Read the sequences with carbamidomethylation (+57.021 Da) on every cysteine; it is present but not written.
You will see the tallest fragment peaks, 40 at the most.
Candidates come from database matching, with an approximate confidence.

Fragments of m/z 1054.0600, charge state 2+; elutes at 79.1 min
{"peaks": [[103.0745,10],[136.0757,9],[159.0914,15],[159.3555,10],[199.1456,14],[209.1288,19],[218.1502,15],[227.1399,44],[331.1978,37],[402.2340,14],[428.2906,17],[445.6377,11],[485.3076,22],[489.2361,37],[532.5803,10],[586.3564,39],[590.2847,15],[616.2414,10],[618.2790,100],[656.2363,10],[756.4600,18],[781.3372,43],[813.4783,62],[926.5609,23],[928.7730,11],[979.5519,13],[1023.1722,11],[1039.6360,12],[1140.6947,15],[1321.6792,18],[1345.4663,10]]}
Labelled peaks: 218.15 = y2 +AK, 428.29 = y4 +PI, 485.31 = y5 +G, 586.36 = y6 +T, 756.46 = y8 +GI, 813.48 = y9 +G, 926.56 = y10 +I, 1039.64 = y11 +L, 1140.69 = y12 +T, 227.14 = b2 +(+26.02)-IS, 489.24 = b4 +FD, 618.28 = b5 +E, 781.34 = b6 +Y, 209.13 = b2-H2O, 199.15 = a2, 590.28 = a5, 136.08 = Y immonium, 159.09 = W immonium
Putative peptide: (+26.02)-ISFDEYWTLIGGITGPIAK [90%]
Precursor mass error: +0.8 ppm
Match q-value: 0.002
Species: Homo sapiens
Precursor neutral mass: 2106.105 Da

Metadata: The sample is from Homo sapiens. Experimental condition: run type: fraction series; material: kidney cortex biopsy, pooled; fraction: gel slice 23. The protease here was trypsin. Acquisition was done on Q Exactive HF.